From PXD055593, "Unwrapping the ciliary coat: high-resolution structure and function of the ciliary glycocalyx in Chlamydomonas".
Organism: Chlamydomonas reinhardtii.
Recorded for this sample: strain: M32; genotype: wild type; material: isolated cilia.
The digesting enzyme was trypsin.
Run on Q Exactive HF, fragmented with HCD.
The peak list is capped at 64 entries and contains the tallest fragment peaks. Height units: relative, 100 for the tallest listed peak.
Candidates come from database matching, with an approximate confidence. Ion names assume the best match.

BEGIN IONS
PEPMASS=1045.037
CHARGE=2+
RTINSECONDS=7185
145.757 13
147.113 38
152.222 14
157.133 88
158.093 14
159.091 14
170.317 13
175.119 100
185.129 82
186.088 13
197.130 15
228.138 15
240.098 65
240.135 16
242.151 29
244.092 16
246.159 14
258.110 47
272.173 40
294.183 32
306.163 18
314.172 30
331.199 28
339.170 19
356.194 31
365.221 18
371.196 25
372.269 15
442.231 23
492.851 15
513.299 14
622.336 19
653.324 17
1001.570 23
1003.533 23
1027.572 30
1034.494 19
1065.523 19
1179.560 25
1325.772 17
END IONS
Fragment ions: y1 (147.113), y2 (294.183), y3 (365.221), y9 (1065.523), y10 (1179.560), b2 (185.129), b3 (314.172), b4 (442.231), a2 (157.133), int(QLN) (356.194), int(LEQ) (371.196)
Proposed sequence: ALEQLNQINAEKDQEAFK
Match probability: 0.90
PTMs: none
Formula: C90H145N25O32
Theoretical neutral mass: 2088.0487 Da
Explained intensity: 37%
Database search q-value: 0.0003
Taxon: Chlamydomonas reinhardtii
Order not shown by the fragments: A1-L2, L5-I8, A10-E15